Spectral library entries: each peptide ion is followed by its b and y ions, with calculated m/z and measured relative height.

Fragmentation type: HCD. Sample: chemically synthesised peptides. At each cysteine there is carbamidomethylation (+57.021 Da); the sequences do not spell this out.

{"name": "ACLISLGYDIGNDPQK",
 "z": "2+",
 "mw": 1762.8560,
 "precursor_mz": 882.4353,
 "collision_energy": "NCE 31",
 "peaks": [[147.113, 3, "y1"], [232.075, 91, "b2"], [275.171, 3, "y2"], [345.159, 100, "b3"], [372.224, 79, "y3"], [458.243, 10, "b4"], [487.251, 13, "y4"], [545.275, 9, "b5"], [601.294, 7, "y5"], [658.315, 34, "y6"], [715.381, 2, "b7"], [771.400, 29, "y7"], [886.427, 21, "y8"], [1049.490, 18, "y9"], [1106.511, 69, "y10"], [1219.595, 19, "y11"], [1306.627, 48, "y12"], [1419.711, 10, "y13"], [1532.796, 3, "y14"]]}

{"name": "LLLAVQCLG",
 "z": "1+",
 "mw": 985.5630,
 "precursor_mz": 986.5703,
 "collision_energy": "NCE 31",
 "peaks": [[189.123, 23, "y2"], [227.175, 83, "b2"], [340.259, 90, "b3"], [349.154, 34, "y3"], [411.297, 100, "b4"], [477.213, 32, "y4"], [510.365, 42, "b5"], [576.281, 11, "y5"], [638.424, 11, "b6"], [798.454, 27, "b7"]]}

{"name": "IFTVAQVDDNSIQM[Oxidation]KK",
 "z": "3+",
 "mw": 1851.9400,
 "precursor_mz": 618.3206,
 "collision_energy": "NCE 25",
 "peaks": [[261.160, 17, "b2"], [362.207, 4, "b3"], [490.247, 2, "y8^2"], [547.761, 2, "y9^2"], [550.302, 1, "y4"], [597.295, 3, "y10^2"], [661.324, 7, "y11^2"], [696.843, 32, "y12^2"], [746.377, 19, "y13^2"], [796.901, 100, "y14^2"], [864.461, 1, "y7"], [870.435, 23, "y15^2"], [1094.515, 3, "y9"], [1193.583, 2, "y10"]]}

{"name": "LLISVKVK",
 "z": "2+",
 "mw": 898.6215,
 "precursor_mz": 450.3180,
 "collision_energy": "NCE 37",
 "peaks": [[147.113, 44, "y1"], [227.175, 96, "b2"], [246.181, 50, "y2"], [337.234, 5, "y6^2"], [374.276, 56, "y3"], [473.345, 19, "y4"], [560.377, 100, "y5"], [673.461, 76, "y6"], [786.545, 17, "y7"]]}

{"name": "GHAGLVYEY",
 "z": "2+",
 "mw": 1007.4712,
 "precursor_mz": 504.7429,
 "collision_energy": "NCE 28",
 "peaks": [[182.081, 97, "y1"], [195.088, 5, "b2"], [266.125, 7, "b3"], [311.124, 8, "y2"], [323.146, 6, "b4"], [349.685, 3, "b7^2"], [436.230, 28, "b5"], [474.187, 5, "y3"], [535.299, 100, "b6"], [698.362, 70, "b7"], [827.405, 69, "b8"]]}

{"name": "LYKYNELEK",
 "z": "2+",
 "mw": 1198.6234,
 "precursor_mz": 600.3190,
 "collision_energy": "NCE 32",
 "peaks": [[147.113, 23, "y1"], [276.155, 15, "y2"], [277.155, 12, "b2"], [389.239, 12, "y3"], [405.250, 2, "b3"], [406.203, 3, "b6^2"], [462.245, 56, "y7^2"], [462.745, 23, "b7^2"], [518.282, 6, "y4"], [543.777, 41, "y8^2"], [568.313, 7, "b4"], [632.325, 25, "y5"], [682.356, 1, "b5"], [795.388, 100, "y6"], [811.398, 8, "b6"], [923.483, 93, "y7"], [924.483, 36, "b7"], [1053.525, 2, "b8"], [1086.547, 22, "y8"]]}

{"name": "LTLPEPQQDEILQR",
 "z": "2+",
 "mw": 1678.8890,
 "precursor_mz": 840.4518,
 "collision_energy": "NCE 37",
 "peaks": [[175.119, 14, "y1"], [215.139, 13, "b2"], [303.178, 10, "y2"], [416.262, 15, "y3"], [425.276, 1, "b4"], [515.270, 2, "y8^2"], [529.346, 16, "y4"], [563.796, 31, "y9^2"], [658.388, 36, "y5"], [676.844, 1, "y11^2"], [773.415, 25, "y6"], [901.474, 38, "y7"], [1029.532, 15, "y8"], [1126.585, 100, "y9"], [1255.628, 10, "y10"], [1352.680, 53, "y11"], [1465.765, 3, "y12"]]}

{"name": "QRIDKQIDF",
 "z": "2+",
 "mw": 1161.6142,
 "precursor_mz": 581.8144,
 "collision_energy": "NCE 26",
 "peaks": [[166.086, 10, "y1"], [281.113, 10, "y2"], [385.219, 5, "b6^2"], [441.761, 40, "b7^2"], [499.275, 100, "b8^2"], [513.278, 10, "b4"], [641.373, 20, "b5"], [769.432, 20, "b6"], [882.516, 10, "b7"]]}

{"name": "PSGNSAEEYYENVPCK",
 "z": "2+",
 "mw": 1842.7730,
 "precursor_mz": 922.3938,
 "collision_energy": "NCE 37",
 "peaks": [[147.113, 4, "y1"], [185.092, 8, "b2"], [242.114, 5, "b3"], [307.143, 34, "y2"], [356.156, 12, "b4"], [404.196, 100, "y3"], [443.188, 4, "b5"], [503.265, 6, "y4"], [514.226, 3, "b6"], [617.308, 4, "y5"], [643.268, 5, "b7"], [746.350, 4, "y6"], [772.311, 6, "b8"], [909.413, 4, "y7"], [935.374, 5, "b9"], [1072.477, 3, "y8"], [1098.438, 1, "b10"], [1201.519, 2, "y9"], [1227.480, 1, "b11"], [1330.562, 1, "y10"], [1341.523, 2, "b12"]]}

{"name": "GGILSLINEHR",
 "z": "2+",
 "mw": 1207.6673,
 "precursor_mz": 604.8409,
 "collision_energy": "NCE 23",
 "peaks": [[175.119, 11, "y1"], [228.134, 52, "b3"], [312.178, 15, "y2"], [341.218, 21, "b4"], [391.219, 2, "y6^2"], [428.250, 17, "b5"], [434.735, 20, "y7^2"], [441.220, 7, "y3"], [491.277, 60, "y8^2"], [541.334, 16, "b6"], [547.819, 100, "y9^2"], [555.263, 44, "y4"], [576.330, 4, "y10^2"], [654.419, 8, "b7"], [668.347, 54, "y5"], [768.461, 2, "b8"], [781.432, 27, "y6"], [868.464, 67, "y7"], [897.504, 2, "b9"], [981.548, 16, "y8"], [1034.563, 5, "b10"]]}